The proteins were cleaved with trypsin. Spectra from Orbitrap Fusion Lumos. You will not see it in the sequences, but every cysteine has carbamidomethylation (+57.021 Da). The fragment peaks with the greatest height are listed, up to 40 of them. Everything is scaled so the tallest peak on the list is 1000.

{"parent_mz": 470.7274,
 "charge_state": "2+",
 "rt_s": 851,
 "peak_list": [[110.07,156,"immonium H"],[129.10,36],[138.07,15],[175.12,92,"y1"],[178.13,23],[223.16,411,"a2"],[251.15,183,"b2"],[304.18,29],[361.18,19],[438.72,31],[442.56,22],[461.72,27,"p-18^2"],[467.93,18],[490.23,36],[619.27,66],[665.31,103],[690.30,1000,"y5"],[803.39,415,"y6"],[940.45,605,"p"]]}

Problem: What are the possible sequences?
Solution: HLEEQER
Estimated confidence: 0.90
Also possible: none

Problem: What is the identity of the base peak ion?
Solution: m/z: 690.30 | Ion: y5 | Description: the last 5 residues (EEQER), charge 1+